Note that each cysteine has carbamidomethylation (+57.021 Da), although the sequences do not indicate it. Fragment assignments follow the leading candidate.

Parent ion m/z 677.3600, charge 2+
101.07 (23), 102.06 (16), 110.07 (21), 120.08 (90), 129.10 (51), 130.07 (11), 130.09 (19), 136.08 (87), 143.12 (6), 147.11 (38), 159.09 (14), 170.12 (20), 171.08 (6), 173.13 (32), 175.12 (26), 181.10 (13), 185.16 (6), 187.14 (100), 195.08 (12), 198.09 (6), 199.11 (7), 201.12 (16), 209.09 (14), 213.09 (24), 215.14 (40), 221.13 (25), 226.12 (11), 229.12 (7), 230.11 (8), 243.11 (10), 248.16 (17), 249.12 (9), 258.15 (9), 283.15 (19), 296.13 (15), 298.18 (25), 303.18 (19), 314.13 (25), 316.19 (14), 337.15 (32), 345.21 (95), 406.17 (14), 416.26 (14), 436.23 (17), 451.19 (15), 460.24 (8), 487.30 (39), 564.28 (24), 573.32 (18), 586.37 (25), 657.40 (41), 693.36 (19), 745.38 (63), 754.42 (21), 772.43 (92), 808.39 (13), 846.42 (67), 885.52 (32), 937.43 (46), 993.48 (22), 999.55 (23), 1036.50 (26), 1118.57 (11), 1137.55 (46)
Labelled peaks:
175.12  y1 +R
303.18  y3 +GA
416.26  y4 +L
487.30  y5 +A
586.37  y6 +V
657.40  y7 +A
772.43  y8 +D
885.52  y9 +L
754.42  y8-H2O
209.09  b2-H2O
337.15  b3-H2O
451.19  b4-H2O
564.28  b5-H2O
102.06  a1
199.11  a2
101.07  imm. Q
Assignment: EPQNLDAVALGAR
Match confidence: almost certain
Mods: none
Formula: C57H96N18O20
Calculated monoisotopic mass: 1352.7048 Da
Mass error: +0.5 ppm
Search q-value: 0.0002
Measured neutral mass: 1352.705 Da

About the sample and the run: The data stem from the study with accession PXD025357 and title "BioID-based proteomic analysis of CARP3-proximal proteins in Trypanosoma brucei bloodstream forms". Sample: Trypanosoma brucei. Sample details: material: cells; time: bloodstream form. The digestion used trypsin. MS/MS acquired on Q Exactive. The peak lists were processed by MaxQuant, which moves fragments of known charge to their 1+ m/z.